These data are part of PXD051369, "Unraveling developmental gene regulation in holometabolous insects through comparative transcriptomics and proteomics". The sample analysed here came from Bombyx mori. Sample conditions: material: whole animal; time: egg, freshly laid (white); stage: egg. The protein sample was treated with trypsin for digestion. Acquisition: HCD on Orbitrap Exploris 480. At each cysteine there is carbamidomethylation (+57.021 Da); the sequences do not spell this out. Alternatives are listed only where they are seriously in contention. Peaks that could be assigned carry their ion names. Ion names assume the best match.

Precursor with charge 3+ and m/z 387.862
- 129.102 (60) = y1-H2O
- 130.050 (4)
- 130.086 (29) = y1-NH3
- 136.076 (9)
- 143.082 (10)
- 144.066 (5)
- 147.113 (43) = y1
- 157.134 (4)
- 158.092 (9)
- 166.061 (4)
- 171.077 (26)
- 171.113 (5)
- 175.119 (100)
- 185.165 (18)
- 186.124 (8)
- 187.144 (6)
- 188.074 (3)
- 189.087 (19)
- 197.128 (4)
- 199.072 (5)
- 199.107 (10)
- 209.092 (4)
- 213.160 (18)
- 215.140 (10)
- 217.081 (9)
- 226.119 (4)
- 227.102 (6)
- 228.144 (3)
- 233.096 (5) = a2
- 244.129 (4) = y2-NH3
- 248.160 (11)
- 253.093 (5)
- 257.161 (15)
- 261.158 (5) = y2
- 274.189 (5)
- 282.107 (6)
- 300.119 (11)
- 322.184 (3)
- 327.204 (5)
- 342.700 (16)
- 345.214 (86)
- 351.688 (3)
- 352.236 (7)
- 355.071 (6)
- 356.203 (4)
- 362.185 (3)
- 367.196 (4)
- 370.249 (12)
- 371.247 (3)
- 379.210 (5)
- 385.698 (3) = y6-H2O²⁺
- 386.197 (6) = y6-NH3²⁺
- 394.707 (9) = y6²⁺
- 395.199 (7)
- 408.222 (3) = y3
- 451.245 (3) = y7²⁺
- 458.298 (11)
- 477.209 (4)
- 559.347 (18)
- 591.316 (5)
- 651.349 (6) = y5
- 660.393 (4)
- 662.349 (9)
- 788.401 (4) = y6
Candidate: MELHDKFNK (high)
Modified residues: none
Calculated monoisotopic mass: 1160.5648 Da
Cleavages seen: 6 of 8
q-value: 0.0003
Protein match: Ubiquitin thioesterase (A0A8R1WIY5)
Taxon: Bombyx mori
Order taken from the database: M1-E2, D5-K6